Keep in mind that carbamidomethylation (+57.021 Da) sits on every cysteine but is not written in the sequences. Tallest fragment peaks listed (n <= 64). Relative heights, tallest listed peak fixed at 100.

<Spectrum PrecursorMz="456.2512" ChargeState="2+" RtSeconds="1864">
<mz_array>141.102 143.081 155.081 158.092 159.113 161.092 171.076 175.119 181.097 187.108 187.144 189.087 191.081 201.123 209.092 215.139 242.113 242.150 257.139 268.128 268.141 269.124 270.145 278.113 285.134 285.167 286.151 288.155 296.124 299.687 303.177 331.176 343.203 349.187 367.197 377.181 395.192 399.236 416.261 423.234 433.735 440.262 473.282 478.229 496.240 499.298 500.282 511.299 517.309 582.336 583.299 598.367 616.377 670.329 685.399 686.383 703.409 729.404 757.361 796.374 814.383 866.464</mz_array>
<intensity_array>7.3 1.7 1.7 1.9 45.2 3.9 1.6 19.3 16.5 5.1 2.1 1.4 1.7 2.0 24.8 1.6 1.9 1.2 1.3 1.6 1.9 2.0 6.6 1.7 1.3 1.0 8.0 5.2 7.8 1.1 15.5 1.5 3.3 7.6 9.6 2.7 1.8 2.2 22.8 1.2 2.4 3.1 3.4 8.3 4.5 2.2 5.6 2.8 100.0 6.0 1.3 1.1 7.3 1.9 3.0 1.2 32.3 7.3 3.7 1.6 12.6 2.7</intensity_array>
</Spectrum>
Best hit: (pyro)-QPSVTLQR [confident]
Mods: cyclisation to pyroglutamate on the N-terminus; Formula: C39H66N12O13; Theoretical neutral mass: 910.4872 Da; Explained intensity: 82%; Source protein: Disks large homolog 2 (Dlg2, Q91XM9); Protein positions: 404-411; Taxon: Mus musculus; Observed mass: 910.488 Da; Order taken from the database: Q1-P2
Ion assignments: 175.119 = y1, 303.177 = y2, 416.261 = y3, 517.309 = y4, 616.377 = y5, 703.409 = y6, 209.092 = b2, 296.124 = b3, 395.192 = b4, 496.240 = b5, 158.092 = y1-NH3, 285.167 = y2-H2O, 286.151 = y2-NH3, 399.236 = y3-NH3, 499.298 = y4-H2O, 500.282 = y4-NH3, 598.367 = y5-H2O, 299.687 = y5-H2O²⁺, 685.399 = y6-H2O, 686.383 = y6-NH3, 343.203 = y6-H2O²⁺, 191.081 = b2-H2O, 278.113 = b3-H2O, 377.181 = b4-H2O, 478.229 = b5-H2O, 181.097 = a2, 268.128 = a3, 367.197 = a4, 159.113 = internal SV-CO, 187.108 = internal SV, 187.144 = internal TL-CO, 201.123 = internal VT, 215.139 = internal TL, 242.150 = internal LQ, 270.145 = internal SVT-H2O, 288.155 = internal SVT

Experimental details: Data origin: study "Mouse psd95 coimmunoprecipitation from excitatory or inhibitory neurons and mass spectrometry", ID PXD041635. The sample was obtained from Mus musculus. Sample conditions: genotype: PSD95-GFP knock-in, Cre in CaMKII excitatory neurons; neuron type: excitatory; extract: GFP nanobody pull-down of PSD95 complexes. The digest was prepared with trypsin. Spectra were recorded on LTQ using HCD fragmentation.